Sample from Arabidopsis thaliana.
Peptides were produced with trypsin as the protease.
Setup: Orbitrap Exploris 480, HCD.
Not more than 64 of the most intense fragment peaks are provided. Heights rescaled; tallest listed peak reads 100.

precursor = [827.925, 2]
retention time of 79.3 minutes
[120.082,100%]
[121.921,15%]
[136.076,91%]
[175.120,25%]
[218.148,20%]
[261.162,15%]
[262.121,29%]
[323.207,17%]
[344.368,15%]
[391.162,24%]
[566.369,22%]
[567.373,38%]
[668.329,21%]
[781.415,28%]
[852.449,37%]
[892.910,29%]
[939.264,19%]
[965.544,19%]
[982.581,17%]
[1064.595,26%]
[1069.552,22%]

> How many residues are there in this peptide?
15 residues long.

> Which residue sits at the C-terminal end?
That is lysine (K).

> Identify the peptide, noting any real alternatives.
FNEEAVLALYSGDVK
Confidence: fairly confident, 90%

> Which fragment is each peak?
{"Imm-F": 120.082, "Imm-Y": 136.076, "b2": 262.121, "b3": 391.162, "y6": 668.329, "y7": 781.415, "y8": 852.449, "y9": 965.544, "y10": 1064.595}

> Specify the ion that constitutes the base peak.
The peak at m/z 120.082 is Imm-F: the immonium ion of phenylalanine.

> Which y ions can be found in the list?
y6, y7, y8, y9 and y10.

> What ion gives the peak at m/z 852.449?
The signal at m/z 852.449 is annotated y8: the last 8 residues (ALYSGDVK), charge 1+.